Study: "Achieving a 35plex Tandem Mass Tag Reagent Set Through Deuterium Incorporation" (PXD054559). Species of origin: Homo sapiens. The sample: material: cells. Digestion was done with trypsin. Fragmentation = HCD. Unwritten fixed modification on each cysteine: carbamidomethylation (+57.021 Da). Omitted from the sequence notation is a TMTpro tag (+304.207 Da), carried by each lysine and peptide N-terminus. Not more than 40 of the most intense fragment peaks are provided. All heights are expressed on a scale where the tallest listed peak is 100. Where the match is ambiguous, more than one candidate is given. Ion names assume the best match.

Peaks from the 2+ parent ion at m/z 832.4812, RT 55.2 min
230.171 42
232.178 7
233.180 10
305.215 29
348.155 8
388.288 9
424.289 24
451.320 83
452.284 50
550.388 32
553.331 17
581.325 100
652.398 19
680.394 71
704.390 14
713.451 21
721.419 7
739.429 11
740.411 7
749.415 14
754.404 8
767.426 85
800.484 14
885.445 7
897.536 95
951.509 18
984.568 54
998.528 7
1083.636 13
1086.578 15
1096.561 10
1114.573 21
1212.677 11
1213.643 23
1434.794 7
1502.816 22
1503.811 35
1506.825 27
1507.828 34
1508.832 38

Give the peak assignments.
451.320 is y1 +K | 550.388 is y2 +V | 713.451 is y3 +Y | 800.484 is y4 +S | 897.536 is y5 +P | 984.568 is y6 +S | 1083.636 is y7 +V | 1212.677 is y8 +E | 452.284 is b1 +F | 581.325 is b2 +E | 680.394 is b3 +V | 767.426 is b4 +S | 951.509 is b6 +PS | 1114.573 is b7 +Y | 1213.643 is b8 +V | 749.415 is b4-H2O | 1096.561 is b7-H2O | 424.289 is a1 | 553.331 is a2 | 652.398 is a3 | 739.429 is a4 | 1086.578 is a7 | 348.155 is internal PSY | 305.215 is whole tag

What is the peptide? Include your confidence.
1. FEVSPSYVK: 0.99

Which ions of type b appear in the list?
b1, b2, b3, b4, b6, b7 and b8.

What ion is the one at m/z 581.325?
m/z 581.325, ion b2, the first 2 residues (FE), charge 1+.

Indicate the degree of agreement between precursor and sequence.
The calculated m/z comes out at 832.4812, for an error of 0.0 ppm.

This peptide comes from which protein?
SWI/SNF-related matrix-associated actin-dependent regulator of chromatin subfamily A member 1 (SMARCA1, P28370), residues 171 to 179.